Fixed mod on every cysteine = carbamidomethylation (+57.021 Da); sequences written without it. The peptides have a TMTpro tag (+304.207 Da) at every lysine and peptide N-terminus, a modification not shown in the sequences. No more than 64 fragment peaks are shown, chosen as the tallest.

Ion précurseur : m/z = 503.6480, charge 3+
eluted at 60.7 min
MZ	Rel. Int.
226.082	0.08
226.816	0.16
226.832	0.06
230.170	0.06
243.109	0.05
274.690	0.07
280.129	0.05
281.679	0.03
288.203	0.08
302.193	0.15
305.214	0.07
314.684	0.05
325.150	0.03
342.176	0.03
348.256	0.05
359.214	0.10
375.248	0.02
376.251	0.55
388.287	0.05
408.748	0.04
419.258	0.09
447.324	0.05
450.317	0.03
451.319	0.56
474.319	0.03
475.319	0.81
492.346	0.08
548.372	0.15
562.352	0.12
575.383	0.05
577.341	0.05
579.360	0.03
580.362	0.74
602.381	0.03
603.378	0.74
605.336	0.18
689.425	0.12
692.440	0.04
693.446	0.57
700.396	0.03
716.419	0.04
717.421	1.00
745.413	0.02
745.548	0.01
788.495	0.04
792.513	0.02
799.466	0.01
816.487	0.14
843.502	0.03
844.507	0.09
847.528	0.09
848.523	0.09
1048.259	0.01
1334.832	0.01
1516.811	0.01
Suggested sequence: AVQNVLEK
Probability: 0.99
Modifications: only the fixed ones
Theoretical neutral mass: 1507.9219 Da
Explained intensity: 73%
Bond coverage: 7 of 7
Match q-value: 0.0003
Species: Bdellovibrio bacteriovorus
Order not shown by the fragments: none
Annotated peaks:
- internal QN, 243.109
- y2-H2O++, 281.679
- whole tag, 305.214
- internal VQN, 342.176
- a1, 348.256
- b1, 376.251
- a2, 447.324
- y1, 451.319
- b2, 475.319
- y2-H2O, 562.352
- a3, 575.383
- y2, 580.362
- b3, 603.378
- a4, 689.425
- y3, 693.446
- b4-NH3, 700.396
- b4, 717.421
- a5, 788.495
- y4, 792.513
- b5-NH3, 799.466
- b5, 816.487

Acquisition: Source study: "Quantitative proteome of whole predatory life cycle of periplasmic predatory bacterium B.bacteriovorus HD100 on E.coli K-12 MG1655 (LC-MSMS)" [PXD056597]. Sampled organism(s): Bdellovibrio bacteriovorus HD100. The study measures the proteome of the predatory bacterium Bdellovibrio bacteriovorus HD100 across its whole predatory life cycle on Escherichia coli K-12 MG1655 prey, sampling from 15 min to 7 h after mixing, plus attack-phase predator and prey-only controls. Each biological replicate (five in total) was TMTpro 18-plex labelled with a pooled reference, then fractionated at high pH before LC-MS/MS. Sample details: strain: HD100 and K-12 MG1655; material: cell pellet; genotype: wild type; medium: Ca/HEPES buffer. Peptides were generated by digestion with trypsin. The data come from Orbitrap Fusion Lumos.